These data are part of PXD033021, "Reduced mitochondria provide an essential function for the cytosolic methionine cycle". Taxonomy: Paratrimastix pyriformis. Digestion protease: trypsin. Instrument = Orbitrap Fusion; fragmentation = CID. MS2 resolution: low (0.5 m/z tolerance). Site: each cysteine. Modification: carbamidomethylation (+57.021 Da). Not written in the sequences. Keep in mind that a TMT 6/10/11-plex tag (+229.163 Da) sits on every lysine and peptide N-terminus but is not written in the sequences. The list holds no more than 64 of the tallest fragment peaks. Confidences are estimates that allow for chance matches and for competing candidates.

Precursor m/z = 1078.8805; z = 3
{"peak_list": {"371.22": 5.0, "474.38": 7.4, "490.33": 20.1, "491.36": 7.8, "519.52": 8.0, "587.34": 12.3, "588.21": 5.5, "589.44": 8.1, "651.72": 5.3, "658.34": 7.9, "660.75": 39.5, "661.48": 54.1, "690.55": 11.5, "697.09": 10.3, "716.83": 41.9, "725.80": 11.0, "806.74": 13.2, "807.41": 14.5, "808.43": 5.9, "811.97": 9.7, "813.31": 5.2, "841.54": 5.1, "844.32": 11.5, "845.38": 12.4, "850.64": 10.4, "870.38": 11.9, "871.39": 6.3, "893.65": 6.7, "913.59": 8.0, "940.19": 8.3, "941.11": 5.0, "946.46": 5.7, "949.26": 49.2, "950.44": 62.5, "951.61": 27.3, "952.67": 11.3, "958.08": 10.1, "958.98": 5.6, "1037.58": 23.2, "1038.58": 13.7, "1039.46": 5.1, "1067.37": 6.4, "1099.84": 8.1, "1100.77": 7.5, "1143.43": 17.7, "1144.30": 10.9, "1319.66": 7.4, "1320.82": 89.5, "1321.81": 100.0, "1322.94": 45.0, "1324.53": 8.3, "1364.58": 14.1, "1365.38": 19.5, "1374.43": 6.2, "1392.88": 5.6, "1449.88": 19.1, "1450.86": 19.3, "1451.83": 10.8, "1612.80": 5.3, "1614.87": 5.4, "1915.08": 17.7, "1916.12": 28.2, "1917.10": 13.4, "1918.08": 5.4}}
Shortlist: {"MIIAN[Deamidated]ATGCSSIYSGSAPWSPYTVNK": "85%", "none of these": "15%"}
Elemental formula: C138[13C]8H226N32[15N]2O44S2
Monoisotopic mass: 3233.6143 Da
Mass error: +1.7 ppm
Share of listed intensity explained: 54%
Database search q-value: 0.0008
Ion assignments:
b2	474.38
y2	490.33
y2 iso1	491.36
y7++	519.52
b3	587.34
b3 iso1	588.21
y3	589.44
b4	658.34
y9++	660.75
y4	690.55
b13++	806.74
y13++	811.97
b14-H2O++	841.54
b6	844.32
b14++	850.64
b15-H2O++ or b15-NH3++	870.38
y14++	893.65
b16-H2O++	913.59
b17-H2O++	949.26
y6	950.44
y6 iso1	951.61
b17++	958.08
y7	1037.58
y7 iso1	1038.58
b19++	1099.84
b20++	1143.43
b11-NH3	1319.66
y9	1320.82
y23++	1324.53
b12	1449.88
b12 iso1	1450.86
b13	1612.80
b17	1915.08